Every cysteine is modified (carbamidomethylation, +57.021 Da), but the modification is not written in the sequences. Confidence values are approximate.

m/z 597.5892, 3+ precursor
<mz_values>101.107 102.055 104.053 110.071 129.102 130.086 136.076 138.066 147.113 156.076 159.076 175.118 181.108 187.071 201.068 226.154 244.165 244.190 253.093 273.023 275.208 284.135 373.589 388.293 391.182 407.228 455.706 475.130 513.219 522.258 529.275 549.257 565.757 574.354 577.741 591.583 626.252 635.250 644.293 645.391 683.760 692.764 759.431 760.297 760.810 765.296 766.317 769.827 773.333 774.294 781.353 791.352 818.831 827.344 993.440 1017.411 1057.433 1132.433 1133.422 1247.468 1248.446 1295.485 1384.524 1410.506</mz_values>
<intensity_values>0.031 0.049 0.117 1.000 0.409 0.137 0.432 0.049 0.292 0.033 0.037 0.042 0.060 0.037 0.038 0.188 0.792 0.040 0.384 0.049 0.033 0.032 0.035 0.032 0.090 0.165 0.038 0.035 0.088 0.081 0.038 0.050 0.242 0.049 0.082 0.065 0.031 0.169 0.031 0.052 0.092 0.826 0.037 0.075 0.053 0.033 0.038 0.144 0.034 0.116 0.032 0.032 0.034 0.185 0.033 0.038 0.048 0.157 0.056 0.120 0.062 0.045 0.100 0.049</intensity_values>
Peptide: HDTGRVDEDEDDYPK
Chance of being right: 99%
Runners-up: n/a
Modified residues: none; Precursor error: +3.7 ppm; Explained intensity: 78%; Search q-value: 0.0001; Stretches of unproven order: T3-R5, V6-D7
Labelled peaks: y1 147.113 | y2 244.165 | y3 407.228 | y4 522.258 | y6 766.317 | y13++ 769.827 | y14++ 827.344 | b2 253.093 | b5++ 284.135 | b7 781.353 | b7++ 391.182 | b8++ 455.706 | b9++ 513.219 | b10++ 577.741 | b11++ 635.250 | b12 1384.524 | b12++ 692.764 | b13++ 774.294 | y1-H2O 129.102 | y1-NH3 130.086 | y2-H2O 226.154 | y14-NH3++ 818.831 | b5-H2O 549.257 | b11-H2O++ 626.252 | b12-H2O++ 683.760 | b13-H2O++ 765.296 | precursor-H2O+++ 591.583 | internal-TG 159.076 | internal-DEDD 475.130 | K immonium 101.107 | E immonium 102.055 | H immonium 110.071 | Y immonium 136.076

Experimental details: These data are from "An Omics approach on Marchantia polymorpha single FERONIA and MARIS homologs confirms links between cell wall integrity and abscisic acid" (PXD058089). The sample was taken from Marchantia polymorpha. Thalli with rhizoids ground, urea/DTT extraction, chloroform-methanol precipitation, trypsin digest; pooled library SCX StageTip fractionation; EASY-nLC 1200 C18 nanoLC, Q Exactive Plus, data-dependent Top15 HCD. Sample conditions: run type: fraction series; material: thallus with rhizoids; pooled conditions: Tak-1, Tak-2, Mpfer-1, Mpmri-1; extract: strong cation exchange fractionation; fraction: SCX fraction 6. The peptides result from digestion with trypsin. Fragmentation: HCD; instrument: Q Exactive Plus.